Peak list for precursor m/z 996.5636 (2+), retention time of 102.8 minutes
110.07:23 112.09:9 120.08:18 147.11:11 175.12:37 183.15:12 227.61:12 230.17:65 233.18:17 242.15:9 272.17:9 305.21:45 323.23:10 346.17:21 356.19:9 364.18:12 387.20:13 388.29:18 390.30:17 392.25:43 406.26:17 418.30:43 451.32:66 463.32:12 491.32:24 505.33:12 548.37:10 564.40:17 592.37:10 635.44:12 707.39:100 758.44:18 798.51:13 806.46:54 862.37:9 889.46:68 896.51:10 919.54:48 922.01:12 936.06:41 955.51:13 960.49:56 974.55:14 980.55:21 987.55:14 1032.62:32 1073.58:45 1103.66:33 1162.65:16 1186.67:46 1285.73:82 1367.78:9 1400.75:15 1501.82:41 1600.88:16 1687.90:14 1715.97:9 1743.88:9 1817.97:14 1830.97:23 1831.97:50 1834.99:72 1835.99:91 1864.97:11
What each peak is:
| m/z | ion |
|---|---|
| 175.12 | y1 +R |
| 889.46 | y8 |
| 960.49 | y9 +A |
| 1073.58 | y10 +I |
| 1186.67 | y11 +I |
| 1285.73 | y12 +V |
| 1400.75 | y13 +D |
| 1501.82 | y14 +T |
| 1600.88 | y15 +V |
| 392.25 | b1 +(+304.21)-S |
| 491.32 | b2 +V |
| 592.37 | b3 +T |
| 707.39 | b4 +D |
| 806.46 | b5 +V |
| 919.54 | b6 +I |
| 1032.62 | b7 +I |
| 1103.66 | b8 +A |
| 463.32 | a2 |
| 987.55 | parent-18^2 |
| 112.09 | imm R-17 |
| 305.21 | cleaved tag |
Potential peptides: {"(+304.21)-SVTDVIIAPLC(+57.02)TSVGR": "very high"}
Explained intensity: 47%
Backbone bonds with an ion: 9 of 15
Organism: Homo sapiens
Residues whose order the peaks leave open: P9-G15

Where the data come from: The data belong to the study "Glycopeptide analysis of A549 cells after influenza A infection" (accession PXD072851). Conditions of this sample: organism: Homo sapiens; influenza A virus; strain: A549; material: cells; fraction: F14. The digesting enzyme was trypsin. Ion dissociation was performed by HCD.